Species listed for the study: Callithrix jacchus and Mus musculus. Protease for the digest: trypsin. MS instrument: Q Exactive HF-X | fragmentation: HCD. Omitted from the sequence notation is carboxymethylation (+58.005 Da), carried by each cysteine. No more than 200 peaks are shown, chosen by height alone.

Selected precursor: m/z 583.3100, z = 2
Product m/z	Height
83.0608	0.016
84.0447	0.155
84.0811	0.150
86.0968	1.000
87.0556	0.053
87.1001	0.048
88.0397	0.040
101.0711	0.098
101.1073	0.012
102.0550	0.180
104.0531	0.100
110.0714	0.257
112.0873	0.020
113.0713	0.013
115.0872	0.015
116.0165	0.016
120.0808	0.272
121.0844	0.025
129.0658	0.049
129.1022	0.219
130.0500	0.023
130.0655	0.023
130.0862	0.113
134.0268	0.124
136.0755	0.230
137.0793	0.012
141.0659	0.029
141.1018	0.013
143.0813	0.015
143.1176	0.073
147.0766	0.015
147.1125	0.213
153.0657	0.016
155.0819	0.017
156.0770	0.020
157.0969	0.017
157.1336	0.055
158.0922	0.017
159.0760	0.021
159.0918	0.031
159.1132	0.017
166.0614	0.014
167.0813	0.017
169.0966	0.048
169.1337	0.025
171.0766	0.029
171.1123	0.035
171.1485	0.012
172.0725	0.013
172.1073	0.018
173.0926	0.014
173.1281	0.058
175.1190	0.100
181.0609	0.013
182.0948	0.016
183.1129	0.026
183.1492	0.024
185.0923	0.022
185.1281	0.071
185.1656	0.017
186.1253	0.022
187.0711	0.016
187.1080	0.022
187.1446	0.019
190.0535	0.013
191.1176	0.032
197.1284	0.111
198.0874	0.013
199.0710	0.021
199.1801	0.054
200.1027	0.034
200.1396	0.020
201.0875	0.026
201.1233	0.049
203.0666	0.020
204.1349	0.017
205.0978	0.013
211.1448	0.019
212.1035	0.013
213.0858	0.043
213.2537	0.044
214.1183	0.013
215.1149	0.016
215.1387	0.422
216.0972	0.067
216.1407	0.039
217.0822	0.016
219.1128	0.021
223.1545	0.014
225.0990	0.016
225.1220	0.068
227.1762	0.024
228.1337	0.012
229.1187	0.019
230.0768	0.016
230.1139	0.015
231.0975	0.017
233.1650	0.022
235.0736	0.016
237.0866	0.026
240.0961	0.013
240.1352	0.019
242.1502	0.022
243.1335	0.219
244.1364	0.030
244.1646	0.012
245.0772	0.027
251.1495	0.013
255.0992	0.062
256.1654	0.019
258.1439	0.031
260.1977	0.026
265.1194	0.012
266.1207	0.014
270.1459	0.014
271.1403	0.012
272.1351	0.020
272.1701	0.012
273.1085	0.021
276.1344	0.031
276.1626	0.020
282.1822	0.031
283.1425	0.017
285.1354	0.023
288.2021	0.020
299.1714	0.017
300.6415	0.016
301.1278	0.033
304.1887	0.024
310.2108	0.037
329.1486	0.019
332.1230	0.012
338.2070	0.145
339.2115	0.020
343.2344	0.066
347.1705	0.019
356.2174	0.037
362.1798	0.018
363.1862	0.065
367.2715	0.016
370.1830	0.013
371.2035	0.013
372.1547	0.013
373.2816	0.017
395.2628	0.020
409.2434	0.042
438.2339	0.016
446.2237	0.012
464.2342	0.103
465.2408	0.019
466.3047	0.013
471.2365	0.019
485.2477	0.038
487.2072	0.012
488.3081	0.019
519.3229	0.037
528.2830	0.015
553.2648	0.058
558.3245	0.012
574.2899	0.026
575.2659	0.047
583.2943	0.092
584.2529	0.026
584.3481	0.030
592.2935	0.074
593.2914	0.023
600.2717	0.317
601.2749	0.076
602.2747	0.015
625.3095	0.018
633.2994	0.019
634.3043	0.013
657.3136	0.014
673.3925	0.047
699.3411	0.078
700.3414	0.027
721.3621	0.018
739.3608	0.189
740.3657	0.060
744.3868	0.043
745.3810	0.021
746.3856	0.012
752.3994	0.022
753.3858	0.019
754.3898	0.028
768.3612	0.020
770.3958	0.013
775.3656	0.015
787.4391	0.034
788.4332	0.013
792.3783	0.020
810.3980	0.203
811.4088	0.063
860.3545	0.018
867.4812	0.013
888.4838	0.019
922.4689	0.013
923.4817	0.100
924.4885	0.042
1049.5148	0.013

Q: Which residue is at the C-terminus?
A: K = lysine.

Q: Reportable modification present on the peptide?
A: No modifications to list.

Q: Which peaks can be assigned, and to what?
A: y(1)+ (147.1125), y(3)+ (363.1862), y(4)+ (464.2342), y(5)+ (592.2935), y(6)+ (739.3608), y(6)++ (370.1830), y(7)+ (810.3980), y(8)+ (923.4817), b(2)+ (243.1335), b(3)+ (356.2174), y(1)-H2O+ (129.1022), y(1)-NH3+ (130.0862), y(2)-H2O+ (258.1439), y(4)-H2O+ (446.2237), y(5)-NH3+ (575.2659), b(2)-H2O+ (225.1220), b(3)-H2O+ (338.2070), b(4)-H2O+ (409.2434), a(1)+ (102.0550), a(2)+ (215.1387), internal LA-CO (157.1336), internal LA (185.1281), internal AF-CO (191.1176), internal SE-H2O (199.0710), internal LL-CO (199.1801), internal QT-H2O (212.1035), internal SE (217.0822), internal AF (219.1128), internal LL (227.1762), internal QT (230.1139), internal FQ (276.1344), internal AFQ (347.1705), immonium E-H2O (84.0447), immonium K-NH3 (84.0811), immonium L/I (86.0968), immonium Q (101.0711), immonium K (101.1073), immonium F (120.0808), immonium L/I isotope (87.1001), immonium F isotope (121.0844), a(2)+ isotope (216.1407), b(2)+ isotope (244.1364), b(3)-H2O+ isotope (339.2115), y(4)+ isotope (465.2408), y(5)+ isotope (593.2914), y(6)+ isotope (740.3657), y(7)+ isotope (811.4088), y(8)+ isotope (924.4885)

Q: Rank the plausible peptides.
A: ELLAFQTSEK
Est. probability: 0.99

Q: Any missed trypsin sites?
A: Zero.

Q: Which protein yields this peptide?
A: ubiquitinyl hydrolase 1 (USP9X, U3F1D6, Callithrix jacchus), residues 1436 to 1445.

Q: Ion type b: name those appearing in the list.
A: b2 and b3.

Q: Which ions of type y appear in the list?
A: y1, y3, y4, y5, y6, y7 and y8.